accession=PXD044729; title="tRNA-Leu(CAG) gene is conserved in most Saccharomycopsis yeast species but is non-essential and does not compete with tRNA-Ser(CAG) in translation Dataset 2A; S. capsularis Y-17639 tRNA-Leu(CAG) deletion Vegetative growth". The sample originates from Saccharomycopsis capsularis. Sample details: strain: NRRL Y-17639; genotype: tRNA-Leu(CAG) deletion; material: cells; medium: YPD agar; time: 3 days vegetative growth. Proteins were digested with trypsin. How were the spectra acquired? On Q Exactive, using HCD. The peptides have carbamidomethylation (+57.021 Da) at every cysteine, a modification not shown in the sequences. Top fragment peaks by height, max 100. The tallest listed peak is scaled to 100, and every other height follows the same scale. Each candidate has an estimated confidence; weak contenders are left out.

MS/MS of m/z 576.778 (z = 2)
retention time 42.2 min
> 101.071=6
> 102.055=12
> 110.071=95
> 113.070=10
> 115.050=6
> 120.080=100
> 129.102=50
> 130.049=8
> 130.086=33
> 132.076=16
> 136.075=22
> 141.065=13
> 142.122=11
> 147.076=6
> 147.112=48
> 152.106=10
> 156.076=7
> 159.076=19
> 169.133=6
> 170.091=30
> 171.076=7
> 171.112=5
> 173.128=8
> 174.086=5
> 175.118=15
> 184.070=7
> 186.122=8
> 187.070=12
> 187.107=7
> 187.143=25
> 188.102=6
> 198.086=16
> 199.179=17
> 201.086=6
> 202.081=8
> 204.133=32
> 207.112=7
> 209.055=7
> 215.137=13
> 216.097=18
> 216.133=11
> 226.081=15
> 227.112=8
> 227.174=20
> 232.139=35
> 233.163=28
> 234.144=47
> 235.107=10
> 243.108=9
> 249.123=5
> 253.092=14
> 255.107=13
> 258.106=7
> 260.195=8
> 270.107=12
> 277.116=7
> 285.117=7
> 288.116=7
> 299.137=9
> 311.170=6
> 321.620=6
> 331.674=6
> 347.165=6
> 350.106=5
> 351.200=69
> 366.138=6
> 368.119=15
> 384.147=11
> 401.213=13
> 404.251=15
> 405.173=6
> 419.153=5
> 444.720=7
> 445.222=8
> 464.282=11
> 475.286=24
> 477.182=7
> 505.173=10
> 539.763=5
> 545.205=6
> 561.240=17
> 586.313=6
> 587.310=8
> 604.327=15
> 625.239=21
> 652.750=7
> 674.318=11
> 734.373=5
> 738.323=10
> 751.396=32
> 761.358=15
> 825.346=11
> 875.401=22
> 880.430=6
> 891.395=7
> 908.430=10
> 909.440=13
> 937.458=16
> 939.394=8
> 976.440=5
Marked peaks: 147.112 (y1+ +K) | 234.144 (y2+ +S) | 404.251 (y4+ +GI) | 475.286 (y5+ +A) | 604.327 (y6+ +E) | 751.396 (y7+ +F) | 880.430 (y8+ +E) | 937.458 (y9+ +G) | 115.050 (b2+ +GG) | 216.097 (b3+ +T) | 129.102 (y1-H2O+) | 130.086 (y1-NH3+) | 216.133 (y2-H2O+) | 586.313 (y6-H2O+) | 734.373 (y7-NH3+) | 198.086 (b3-H2O+) | 255.107 (b4-H2O+) | 384.147 (b5-H2O+) | 188.102 (a3+) | 258.106 (internal-EAG) | 270.107 (internal-TGE-H2O) | 288.116 (internal-TGE) | 405.173 (internal-FEAG) | 102.055 (imm(E)) | 120.080 (imm(F))
Top candidate: GGTGEFEAGISK (confident, 99%)
Formula: C49H77N13O19 | Calculated monoisotopic mass: 1151.5459 Da | Explained intensity: 35% | Bonds covered: 9 of 11 | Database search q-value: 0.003 | Residues the ladder does not order: G9-I10